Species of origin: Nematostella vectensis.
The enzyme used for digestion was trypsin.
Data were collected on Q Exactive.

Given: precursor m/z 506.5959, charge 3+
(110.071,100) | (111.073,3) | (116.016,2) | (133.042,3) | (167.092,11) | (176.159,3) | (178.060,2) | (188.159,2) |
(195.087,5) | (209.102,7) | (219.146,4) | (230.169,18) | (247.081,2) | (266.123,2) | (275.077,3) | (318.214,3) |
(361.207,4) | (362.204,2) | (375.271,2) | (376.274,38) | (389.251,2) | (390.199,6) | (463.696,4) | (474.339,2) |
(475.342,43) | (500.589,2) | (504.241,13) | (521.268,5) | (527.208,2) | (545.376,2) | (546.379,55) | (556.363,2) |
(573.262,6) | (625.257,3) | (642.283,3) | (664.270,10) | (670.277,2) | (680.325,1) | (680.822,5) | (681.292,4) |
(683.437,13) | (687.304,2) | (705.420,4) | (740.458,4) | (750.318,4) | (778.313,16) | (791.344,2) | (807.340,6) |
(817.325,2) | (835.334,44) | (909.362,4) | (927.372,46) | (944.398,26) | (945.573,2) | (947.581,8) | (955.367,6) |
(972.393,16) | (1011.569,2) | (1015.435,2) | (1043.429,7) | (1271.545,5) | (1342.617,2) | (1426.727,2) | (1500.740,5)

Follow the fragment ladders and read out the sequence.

Precursor m/z 506.5959, charge 3+, neutral mass 1516.766 Da.

From a start of water plus a proton (19.018), the y ions read from the C-terminal end:
y1 376.274: +357.256 = K(+229.16)
y2 475.342: +99.068 = V
y3 546.379: +71.037 = A
y4 683.437: +137.058 = H
y5 740.458: +57.021 = G
Subtracting the last y ion from MH+: 777.32 = a gap, not read here

b ladder from the N-terminus, baseline proton = 1.007:
b1 390.199: +389.192 = C(+57.02) with the terminal +229.16
b2 504.241: +114.042 = N
b3 664.270: +160.029 = C(+57.02)
b4 778.313: +114.043 = N
b5 835.334: +57.021 = G
b6 972.393: +137.059 = H
b7 1043.429: +71.036 = A
From the last b ion to the whole peptide (MH+ - H2O): 456.33 = a gap (could be K(+229.16) + V, in either order)

The spectrum matches [TMT6plex]-C[Carbamidomethyl]NC[Carbamidomethyl]NGHAVK[TMT6plex], whose calculated mass is 1516.764 Da.

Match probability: 0.99
Labelled peaks: 376.274 y1 | 475.342 y2 | 546.379 y3 | 683.437 y4 | 740.458 y5 | 390.199 b1 | 504.241 b2 | 664.270 b3 | 778.313 b4 | 835.334 b5 | 972.393 b6 | 1043.429 b7 | 817.325 b5-18 | 955.367 b6-17 | 362.204 a1 | 750.318 a4 | 807.340 a5 | 944.398 a6 | 1015.435 a7 | 500.589 prec-18^3 | 167.092 GH-28 internal | 195.087 GH internal | 209.102 HA internal | 266.123 GHA internal | 275.077 NC[Carbamidomethyl] internal | 110.071 imm. H | 133.042 imm. C(cam) | 230.169 whole tag | 111.073 imm. H isotope